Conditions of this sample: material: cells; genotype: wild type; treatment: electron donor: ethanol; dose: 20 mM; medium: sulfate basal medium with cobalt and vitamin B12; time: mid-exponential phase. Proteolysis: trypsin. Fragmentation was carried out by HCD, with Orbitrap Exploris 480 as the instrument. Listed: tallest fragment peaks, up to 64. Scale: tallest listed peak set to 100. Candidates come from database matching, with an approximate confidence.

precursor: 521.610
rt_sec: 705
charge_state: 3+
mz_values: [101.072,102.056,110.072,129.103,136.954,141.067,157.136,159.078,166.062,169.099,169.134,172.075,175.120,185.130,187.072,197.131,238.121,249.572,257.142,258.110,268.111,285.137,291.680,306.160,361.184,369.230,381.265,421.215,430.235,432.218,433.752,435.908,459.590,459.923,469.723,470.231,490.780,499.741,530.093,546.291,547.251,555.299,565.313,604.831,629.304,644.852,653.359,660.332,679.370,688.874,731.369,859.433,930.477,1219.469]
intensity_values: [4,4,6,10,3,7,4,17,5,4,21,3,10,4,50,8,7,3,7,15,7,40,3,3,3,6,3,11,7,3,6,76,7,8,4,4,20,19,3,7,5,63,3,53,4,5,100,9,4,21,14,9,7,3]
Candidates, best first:
1. GEAPVENGLNGRPPR (0.99)
Chemical formula: C65H107N23O22; Calculated mass: 1561.7961 Da; Matched intensity: 70%; Backbone bonds with an ion: 9 of 14; Order not fixed by the main ion series: G1-E2, G8-N10, G11-R12
Identified fragments:
* 175.120 = y1+
* 369.230 = y3+
* 291.680 = y5++
* 433.752 = y8++
* 490.780 = y9++
* 555.299 = y10++
* 604.831 = y11++
* 653.359 = y12++
* 435.908 = y12+++
* 688.874 = y13++
* 459.590 = y13+++
* 187.072 = b2+
* 258.110 = b3+
* 679.370 = y6-NH3+
* 546.291 = y10-H2O++
* 644.852 = y12-NH3++
* 159.078 = a2+
* 169.099 = internal AP
* 169.134 = internal PV-CO
* 172.075 = internal NG
* 197.131 = internal PV
* 102.056 = Imm-E
* 459.923 = y13+++ iso1